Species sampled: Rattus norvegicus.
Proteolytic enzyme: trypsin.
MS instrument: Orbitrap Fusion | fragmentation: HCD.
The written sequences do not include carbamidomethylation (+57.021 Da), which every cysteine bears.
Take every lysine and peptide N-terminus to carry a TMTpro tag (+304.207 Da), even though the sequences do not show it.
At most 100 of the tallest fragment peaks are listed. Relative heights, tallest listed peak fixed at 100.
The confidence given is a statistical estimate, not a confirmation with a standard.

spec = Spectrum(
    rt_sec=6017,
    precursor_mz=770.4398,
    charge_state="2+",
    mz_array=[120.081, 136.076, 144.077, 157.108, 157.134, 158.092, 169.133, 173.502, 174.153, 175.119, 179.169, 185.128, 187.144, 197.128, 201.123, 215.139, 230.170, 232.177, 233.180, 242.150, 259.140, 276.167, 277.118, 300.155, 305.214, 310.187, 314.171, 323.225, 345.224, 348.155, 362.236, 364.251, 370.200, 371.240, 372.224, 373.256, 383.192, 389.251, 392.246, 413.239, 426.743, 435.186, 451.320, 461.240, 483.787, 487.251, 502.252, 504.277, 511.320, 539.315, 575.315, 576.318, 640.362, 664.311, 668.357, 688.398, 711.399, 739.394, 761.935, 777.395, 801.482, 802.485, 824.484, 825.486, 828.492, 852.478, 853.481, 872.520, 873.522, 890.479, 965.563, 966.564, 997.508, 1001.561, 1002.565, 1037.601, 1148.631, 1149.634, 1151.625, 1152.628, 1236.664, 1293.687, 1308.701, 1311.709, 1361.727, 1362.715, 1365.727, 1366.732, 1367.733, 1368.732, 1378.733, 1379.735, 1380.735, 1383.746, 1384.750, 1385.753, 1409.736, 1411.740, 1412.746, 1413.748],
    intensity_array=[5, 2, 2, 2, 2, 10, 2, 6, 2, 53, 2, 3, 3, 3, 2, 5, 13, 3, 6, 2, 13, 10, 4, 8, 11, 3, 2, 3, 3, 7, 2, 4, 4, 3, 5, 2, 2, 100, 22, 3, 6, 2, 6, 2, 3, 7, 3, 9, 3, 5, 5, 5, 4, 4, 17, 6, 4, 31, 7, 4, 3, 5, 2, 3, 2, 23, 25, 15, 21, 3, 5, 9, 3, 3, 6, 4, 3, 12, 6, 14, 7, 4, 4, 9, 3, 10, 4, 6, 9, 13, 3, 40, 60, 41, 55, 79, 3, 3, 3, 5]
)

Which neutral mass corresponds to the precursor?
That works out to 1538.865 Da: (m/z − 1.00728) × 2.

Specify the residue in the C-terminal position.
Residue: arginine (R).

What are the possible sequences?
SFEALLADLTR
Reliability: 0.99
Other candidates: none

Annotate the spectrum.
120.081 Imm-F | 157.108 y1-H2O | 158.092 y1-NH3 | 175.119 y1 | 259.140 y2-NH3 | 276.167 y2 | 300.155 internal-LAD | 305.214 whole tag | 314.171 internal-EAL | 348.155 internal-FEA | 364.251 a1 | 371.240 y3-H2O | 372.224 y3-NH3 | 389.251 y3 | 392.246 b1 | 413.239 internal-LLAD | 461.240 internal-FEAL | 487.251 y4-NH3 | 504.277 y4 | 511.320 a2 | 539.315 b2 | 575.315 y5 | 640.362 a3 | 668.357 b3 | 688.398 y6 | 711.399 a4 | 739.394 b4 | 801.482 y7 | 824.484 a5 | 852.478 b5 | 872.520 y8 | 965.563 b6 | 1001.561 y9 | 1148.631 y10 | 1151.625 b8

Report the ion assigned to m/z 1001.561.
That peak, m/z 1001.561, is y9: the last 9 residues (EALLADLTR), charge 1+.

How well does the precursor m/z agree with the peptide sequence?
Error +1.4 ppm vs. calculated m/z 770.4387.